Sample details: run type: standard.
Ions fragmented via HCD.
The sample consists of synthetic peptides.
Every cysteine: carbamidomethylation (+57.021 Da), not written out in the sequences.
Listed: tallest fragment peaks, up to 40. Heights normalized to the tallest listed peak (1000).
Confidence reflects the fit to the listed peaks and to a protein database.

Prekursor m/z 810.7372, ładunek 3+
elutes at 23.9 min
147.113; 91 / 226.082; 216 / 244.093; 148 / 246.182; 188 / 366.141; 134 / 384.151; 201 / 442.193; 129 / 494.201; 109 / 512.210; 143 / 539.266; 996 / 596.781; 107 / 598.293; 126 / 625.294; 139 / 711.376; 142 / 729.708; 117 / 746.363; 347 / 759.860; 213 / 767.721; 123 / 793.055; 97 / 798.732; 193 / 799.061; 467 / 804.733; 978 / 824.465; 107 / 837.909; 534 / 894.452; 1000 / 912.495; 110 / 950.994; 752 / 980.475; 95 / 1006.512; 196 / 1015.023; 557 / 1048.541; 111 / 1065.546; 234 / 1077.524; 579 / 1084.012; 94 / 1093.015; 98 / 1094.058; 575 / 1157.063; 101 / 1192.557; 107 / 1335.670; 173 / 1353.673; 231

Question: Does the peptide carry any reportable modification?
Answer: No modification to report.

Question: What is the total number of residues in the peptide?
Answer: 21 residues long.

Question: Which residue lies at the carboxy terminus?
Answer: Lysine [K].

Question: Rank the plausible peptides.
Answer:
1. ENGTQILRPTQDPSECTKEVK [99%]

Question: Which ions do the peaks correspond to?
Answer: {"y1+": 147.113, "y2+": 246.182, "y8+": 980.475, "y9+": 1077.524, "y9++": 539.266, "y10+": 1192.557, "y10++": 596.781, "y13++": 759.860, "y14++": 837.909, "y15++": 894.452, "y16++": 950.994, "y17++": 1015.023, "y18++": 1065.546, "y19++": 1094.058, "y19+++": 729.708, "y20+++": 767.721, "b2+": 244.093, "b8+": 912.495, "b12+": 1353.673, "b19++": 1093.015, "y17-NH3++": 1006.512, "b2-H2O+": 226.082, "b4-H2O+": 384.151, "b5-H2O+": 512.210, "b6-H2O+": 625.294, "b12-H2O+": 1335.670, "b19-H2O++": 1084.012, "prec-H2O+++": 804.733, "PTQD internal": 442.193}